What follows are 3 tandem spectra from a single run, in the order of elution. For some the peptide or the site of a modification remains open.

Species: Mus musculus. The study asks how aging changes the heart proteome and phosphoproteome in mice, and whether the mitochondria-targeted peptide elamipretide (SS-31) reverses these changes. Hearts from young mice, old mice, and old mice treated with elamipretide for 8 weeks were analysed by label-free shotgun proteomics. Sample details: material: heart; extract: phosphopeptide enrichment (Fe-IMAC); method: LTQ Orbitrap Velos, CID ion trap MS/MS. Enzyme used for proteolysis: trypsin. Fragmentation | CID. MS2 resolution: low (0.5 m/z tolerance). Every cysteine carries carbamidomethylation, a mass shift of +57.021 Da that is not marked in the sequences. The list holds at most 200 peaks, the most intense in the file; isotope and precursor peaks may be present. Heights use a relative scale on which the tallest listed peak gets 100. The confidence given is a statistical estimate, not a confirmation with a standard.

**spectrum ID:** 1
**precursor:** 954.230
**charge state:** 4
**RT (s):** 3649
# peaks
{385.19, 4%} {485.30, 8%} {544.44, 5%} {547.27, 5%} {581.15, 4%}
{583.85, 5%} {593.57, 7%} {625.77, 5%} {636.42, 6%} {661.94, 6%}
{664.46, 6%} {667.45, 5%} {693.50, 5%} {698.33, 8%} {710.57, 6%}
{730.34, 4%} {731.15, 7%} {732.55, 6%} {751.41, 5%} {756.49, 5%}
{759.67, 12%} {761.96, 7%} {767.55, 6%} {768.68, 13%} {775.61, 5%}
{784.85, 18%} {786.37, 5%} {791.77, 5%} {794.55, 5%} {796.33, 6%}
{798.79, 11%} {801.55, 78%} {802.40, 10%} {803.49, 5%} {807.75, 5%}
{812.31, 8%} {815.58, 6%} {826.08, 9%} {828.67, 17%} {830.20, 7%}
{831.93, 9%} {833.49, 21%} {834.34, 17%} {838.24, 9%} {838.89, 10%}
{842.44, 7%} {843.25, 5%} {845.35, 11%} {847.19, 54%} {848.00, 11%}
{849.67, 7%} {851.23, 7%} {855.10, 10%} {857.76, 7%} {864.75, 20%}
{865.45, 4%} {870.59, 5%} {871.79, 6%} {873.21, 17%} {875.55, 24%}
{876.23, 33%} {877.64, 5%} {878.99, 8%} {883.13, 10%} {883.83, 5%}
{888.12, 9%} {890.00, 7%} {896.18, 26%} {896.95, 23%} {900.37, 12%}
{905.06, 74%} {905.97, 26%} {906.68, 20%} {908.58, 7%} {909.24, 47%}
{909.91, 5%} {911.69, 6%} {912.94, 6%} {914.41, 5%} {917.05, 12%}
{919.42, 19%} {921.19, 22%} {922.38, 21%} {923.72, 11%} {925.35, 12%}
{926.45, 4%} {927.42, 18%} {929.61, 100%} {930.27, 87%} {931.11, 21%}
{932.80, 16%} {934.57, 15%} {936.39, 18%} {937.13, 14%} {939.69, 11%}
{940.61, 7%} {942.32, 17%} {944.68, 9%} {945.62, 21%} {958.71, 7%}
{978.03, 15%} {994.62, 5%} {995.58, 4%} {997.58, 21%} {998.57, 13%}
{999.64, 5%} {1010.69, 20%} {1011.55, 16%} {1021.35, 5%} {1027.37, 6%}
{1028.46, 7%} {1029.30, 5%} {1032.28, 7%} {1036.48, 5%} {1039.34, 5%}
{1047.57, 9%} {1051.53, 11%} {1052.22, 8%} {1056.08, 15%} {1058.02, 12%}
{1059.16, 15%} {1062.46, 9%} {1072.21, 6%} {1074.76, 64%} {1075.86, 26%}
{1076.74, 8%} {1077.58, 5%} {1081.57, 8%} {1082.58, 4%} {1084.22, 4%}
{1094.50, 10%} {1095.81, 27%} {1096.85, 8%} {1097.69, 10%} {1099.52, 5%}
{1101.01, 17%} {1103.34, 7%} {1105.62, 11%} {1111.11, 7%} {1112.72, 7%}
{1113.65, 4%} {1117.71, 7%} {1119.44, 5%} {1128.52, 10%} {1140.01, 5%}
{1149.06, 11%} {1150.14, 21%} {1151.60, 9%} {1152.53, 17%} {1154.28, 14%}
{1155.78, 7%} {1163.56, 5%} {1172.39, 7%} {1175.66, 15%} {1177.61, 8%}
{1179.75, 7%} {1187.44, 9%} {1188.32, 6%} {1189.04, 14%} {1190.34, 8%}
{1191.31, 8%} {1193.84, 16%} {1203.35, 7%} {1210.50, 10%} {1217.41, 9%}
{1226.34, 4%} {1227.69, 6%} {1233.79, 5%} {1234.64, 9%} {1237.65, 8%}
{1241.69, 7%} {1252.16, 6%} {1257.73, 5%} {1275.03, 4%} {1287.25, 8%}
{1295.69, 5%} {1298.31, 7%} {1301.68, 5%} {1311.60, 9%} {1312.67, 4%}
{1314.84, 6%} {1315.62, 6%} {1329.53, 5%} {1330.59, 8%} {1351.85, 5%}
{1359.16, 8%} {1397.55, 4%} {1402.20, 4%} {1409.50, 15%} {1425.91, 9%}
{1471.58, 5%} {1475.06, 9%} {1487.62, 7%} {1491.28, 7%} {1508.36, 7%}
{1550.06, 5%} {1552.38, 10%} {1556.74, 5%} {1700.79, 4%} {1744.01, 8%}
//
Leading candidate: S(+79.97)LDGAAAAESTDRSPRPTSAPAIAQSQVTEGPGAPIKK at M+1
Probability: 70%
Alternative assignments: SLDGAAAAESTDRS(+79.97)PRPTSAPAIAQSQVTEGPGAPIKK at M+1 (15%)
The site of the modification is ambiguous.
Ions assigned (top candidate): 485.30 y4, 710.57 y7, 767.55 y8, 801.55 y24+++, 929.61 parent-H3PO4++++, 997.58 y10, 998.57 y10 isotope, 1074.76 y22++, 1095.81 b22++, 1152.53 y23++ or b23++, 1187.44 b24++, 1311.60 y13, 1312.67 y13 isotope, 1359.16 b27++, 1552.38 b31++

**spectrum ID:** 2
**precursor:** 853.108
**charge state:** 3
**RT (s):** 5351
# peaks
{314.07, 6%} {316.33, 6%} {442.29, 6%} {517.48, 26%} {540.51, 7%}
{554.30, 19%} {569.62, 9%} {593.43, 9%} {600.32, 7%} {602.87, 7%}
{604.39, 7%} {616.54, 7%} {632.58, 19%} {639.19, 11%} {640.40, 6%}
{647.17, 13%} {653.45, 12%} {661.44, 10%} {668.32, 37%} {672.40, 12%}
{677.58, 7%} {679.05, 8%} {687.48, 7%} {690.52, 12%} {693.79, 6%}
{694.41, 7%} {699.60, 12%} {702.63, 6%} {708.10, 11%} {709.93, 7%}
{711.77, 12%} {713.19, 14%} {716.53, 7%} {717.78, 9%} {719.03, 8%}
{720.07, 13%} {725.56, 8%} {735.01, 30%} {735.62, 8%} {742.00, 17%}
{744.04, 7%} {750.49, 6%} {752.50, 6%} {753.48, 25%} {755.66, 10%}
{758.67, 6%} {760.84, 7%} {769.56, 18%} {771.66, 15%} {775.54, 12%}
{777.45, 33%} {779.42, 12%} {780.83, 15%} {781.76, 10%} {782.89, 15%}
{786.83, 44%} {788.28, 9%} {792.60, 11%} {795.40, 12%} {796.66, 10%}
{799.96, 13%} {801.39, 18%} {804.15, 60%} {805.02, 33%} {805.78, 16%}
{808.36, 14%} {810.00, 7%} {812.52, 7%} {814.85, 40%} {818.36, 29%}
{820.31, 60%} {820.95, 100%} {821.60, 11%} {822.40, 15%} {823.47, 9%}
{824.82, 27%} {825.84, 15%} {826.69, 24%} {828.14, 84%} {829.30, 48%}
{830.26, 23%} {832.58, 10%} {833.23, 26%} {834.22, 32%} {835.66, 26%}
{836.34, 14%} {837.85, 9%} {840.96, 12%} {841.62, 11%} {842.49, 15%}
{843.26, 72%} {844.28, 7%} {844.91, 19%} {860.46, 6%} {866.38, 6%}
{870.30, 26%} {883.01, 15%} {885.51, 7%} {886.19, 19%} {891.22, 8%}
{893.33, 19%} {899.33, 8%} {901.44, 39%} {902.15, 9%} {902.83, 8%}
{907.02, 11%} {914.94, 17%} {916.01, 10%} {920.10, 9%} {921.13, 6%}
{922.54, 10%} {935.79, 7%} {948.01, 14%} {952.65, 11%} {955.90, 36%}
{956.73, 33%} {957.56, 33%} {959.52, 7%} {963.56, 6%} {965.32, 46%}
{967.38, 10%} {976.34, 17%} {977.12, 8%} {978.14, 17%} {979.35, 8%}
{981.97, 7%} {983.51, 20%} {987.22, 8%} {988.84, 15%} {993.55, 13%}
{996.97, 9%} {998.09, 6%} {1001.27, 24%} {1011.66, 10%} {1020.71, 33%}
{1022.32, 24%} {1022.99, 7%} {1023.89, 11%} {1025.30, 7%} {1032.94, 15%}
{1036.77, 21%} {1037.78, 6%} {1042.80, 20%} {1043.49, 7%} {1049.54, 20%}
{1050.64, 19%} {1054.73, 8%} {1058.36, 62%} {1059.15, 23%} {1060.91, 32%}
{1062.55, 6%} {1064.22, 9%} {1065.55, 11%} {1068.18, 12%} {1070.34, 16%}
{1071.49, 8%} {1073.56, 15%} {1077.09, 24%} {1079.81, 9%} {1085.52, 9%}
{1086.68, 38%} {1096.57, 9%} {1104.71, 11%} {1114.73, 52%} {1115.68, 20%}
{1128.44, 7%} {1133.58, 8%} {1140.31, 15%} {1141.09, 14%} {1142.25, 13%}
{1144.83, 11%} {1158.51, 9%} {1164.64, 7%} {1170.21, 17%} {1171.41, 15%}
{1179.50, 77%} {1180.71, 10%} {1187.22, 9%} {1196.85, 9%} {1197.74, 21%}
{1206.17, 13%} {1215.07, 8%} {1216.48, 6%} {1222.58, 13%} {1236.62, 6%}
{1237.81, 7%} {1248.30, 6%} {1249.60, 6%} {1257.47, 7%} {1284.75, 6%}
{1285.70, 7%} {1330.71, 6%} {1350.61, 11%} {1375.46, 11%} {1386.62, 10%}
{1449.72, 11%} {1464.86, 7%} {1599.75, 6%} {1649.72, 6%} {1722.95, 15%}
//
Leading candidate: AKELWQSIHN(+0.98)LEAEKFDLQEK
Probability: 85%
Alternative assignments: AKELWQSIHNLEAEKFDLQEK at M+1 (5%)
A deamidated peptide is hard to tell from a heavier isotope of the unmodified one.
Ions assigned (top candidate): 442.29 b4, 517.48 y4, 661.44 b11++, 779.42 y6, 786.83 y19+++, 801.39 y13++, 843.26 b7, 844.28 b7 isotope, 901.44 y15++, 963.56 b16++, 965.32 y16++, 1020.71 b17++, 1058.36 y17++, 1179.50 y19++, 1206.17 b20++, 1236.62 y10, 1464.86 y12

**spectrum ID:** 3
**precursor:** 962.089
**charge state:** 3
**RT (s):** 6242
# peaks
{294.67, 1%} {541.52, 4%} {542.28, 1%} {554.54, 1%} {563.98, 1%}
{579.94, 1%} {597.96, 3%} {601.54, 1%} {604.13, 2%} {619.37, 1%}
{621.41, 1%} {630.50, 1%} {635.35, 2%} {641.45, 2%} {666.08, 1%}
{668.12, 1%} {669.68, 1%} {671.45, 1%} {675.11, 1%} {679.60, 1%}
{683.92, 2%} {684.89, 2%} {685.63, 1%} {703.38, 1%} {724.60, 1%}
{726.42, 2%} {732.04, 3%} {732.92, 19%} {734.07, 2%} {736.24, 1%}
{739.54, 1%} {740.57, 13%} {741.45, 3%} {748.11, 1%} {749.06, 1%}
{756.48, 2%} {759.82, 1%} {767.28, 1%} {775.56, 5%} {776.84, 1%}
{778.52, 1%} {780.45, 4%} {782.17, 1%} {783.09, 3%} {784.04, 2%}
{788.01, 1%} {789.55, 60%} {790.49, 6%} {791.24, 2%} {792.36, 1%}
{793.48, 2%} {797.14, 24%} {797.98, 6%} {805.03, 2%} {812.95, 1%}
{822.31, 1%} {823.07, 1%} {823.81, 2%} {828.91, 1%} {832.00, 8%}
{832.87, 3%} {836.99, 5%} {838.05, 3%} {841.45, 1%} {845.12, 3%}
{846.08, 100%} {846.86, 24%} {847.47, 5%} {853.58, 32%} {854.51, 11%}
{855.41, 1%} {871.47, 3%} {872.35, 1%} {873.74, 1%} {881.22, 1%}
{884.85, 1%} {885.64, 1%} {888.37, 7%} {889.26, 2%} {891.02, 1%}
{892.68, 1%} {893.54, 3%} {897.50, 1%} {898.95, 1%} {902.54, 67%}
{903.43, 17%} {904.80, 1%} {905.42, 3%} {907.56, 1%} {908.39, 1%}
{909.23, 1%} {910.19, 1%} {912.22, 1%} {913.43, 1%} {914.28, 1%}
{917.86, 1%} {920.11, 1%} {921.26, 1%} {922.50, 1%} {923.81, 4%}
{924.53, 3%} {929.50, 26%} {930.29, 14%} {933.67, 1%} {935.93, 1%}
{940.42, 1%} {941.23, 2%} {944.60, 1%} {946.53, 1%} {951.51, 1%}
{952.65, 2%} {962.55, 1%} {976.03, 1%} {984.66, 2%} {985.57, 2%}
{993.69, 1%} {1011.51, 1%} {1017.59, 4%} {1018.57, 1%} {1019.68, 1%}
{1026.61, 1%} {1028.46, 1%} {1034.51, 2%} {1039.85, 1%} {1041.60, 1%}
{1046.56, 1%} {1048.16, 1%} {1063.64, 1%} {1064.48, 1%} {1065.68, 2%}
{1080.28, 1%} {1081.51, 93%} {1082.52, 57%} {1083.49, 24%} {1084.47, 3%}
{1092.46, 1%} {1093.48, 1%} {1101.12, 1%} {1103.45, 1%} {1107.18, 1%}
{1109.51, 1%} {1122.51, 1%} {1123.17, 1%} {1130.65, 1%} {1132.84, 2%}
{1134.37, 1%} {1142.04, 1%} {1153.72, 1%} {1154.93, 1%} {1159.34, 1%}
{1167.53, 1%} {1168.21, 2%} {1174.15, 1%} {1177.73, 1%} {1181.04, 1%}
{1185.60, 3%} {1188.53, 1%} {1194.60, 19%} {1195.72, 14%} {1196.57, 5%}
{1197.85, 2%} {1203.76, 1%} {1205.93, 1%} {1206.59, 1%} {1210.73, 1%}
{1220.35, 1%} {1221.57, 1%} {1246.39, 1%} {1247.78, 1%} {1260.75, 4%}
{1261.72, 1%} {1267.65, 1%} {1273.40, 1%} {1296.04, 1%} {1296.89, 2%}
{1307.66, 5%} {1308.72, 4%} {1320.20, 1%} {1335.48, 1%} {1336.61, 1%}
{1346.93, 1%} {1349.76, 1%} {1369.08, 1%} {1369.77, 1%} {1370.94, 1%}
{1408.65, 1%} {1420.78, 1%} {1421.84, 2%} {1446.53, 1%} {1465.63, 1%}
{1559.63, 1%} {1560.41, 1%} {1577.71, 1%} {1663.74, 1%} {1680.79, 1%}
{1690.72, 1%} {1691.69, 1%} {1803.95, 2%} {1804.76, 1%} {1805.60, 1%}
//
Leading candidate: no reliable match